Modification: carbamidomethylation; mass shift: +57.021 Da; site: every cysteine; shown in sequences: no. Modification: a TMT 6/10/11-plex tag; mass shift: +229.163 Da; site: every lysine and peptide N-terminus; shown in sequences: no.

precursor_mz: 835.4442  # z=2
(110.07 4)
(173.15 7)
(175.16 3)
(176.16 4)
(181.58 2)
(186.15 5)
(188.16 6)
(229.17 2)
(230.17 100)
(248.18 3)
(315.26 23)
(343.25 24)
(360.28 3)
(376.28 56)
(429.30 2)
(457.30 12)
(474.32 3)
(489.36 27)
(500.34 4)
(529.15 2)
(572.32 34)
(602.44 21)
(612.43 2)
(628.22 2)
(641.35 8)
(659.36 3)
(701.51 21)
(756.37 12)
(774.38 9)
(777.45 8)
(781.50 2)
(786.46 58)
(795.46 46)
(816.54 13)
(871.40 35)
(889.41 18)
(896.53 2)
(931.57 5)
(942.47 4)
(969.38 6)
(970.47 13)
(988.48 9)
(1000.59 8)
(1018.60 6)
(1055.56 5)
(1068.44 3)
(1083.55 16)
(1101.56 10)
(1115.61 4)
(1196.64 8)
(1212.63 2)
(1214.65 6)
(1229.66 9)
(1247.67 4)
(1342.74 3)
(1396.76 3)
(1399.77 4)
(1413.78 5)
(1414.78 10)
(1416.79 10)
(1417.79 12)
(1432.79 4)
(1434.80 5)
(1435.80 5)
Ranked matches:
#1 INDS[Phospho]DDVLIK | high
Modified residues: phosphorylation on S4
Elemental formula: C64[13C]8H123N14[15N]2O26P
Precursor error: -0.2 ppm
Intensity explained: 68%
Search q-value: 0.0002
Source protein: AP2 domain transcription factor AP2-O, putative (PF3D7_1143100, Q8IHT5)
Position in protein: 130-139
Species: Plasmodium falciparum
Neutral mass: 1668.874 Da
Labelled peaks: [(376.28, "y1"), (489.36, "y2"), (602.44, "y3"), (701.51, "y4"), (816.54, "y5"), (931.57, "y6"), (343.25, "b1"), (457.30, "b2"), (572.32, "b3"), (969.38, "b6"), (1068.44, "b7"), (1000.59, "y7-H3PO4"), (1115.61, "y8-H3PO4"), (1229.66, "y9-H3PO4"), (641.35, "b4-H3PO4"), (756.37, "b5-H3PO4"), (871.40, "b6-H3PO4"), (970.47, "b7-H3PO4"), (1083.55, "b8-H3PO4"), (1196.64, "b9-H3PO4"), (315.26, "a1"), (429.30, "a2"), (786.46, "precursor-H3PO4++"), (230.17, "tag ion")]

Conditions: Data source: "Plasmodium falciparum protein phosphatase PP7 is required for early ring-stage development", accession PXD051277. Sample: Plasmodium falciparum 3D7. Sample conditions: strain: 3D7 DiCre PP7-HA:loxP; material: schizonts (saponin-lysed parasite pellet); medium: RPMI 1640 with Albumax II in human erythrocytes; extract: SMOAC phosphopeptide enrichment, basic reversed-phase fractionation; tmt channels: vehicle (DMSO) vs rapamycin-induced PP7 disruption, 5 each; fraction: fraction 4. Peptides were produced with trypsin as the protease. Precursors were fragmented using HCD; instrument: Orbitrap Eclipse.